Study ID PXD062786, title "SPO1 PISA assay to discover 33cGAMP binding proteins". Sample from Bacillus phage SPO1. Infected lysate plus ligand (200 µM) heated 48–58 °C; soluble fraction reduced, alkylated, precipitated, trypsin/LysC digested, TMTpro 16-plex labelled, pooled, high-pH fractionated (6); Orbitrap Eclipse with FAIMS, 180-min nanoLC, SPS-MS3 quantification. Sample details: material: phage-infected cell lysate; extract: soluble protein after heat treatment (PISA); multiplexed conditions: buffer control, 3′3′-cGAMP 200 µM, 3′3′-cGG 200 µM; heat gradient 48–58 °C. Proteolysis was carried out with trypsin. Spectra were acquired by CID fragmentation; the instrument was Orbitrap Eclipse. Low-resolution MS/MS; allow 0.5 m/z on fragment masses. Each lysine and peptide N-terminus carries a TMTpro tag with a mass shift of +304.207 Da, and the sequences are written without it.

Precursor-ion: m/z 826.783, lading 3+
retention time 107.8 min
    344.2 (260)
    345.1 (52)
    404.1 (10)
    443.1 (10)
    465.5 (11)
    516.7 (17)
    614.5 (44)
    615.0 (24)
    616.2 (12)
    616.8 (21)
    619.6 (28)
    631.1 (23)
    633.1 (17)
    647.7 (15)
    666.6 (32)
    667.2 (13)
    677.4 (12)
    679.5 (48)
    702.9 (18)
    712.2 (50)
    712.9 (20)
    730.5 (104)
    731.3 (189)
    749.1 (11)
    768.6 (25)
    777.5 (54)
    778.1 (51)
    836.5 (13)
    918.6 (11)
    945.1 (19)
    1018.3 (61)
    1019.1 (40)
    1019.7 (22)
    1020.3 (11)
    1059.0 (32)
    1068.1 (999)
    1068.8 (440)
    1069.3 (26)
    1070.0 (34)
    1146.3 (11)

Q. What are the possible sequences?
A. {"VKPVSNVQPTDDM[Oxidation]VPVE": "confident"}

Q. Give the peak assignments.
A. 1068.1 = b(14)²⁺, 344.2 = y(3), 731.3 = b(8)²⁺, 1018.3 = y(9), 1059.0 = b(14)-H2O²⁺

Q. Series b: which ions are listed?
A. b8 and b14.

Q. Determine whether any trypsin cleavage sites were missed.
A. Zero missed sites.

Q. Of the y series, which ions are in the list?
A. y3 and y9.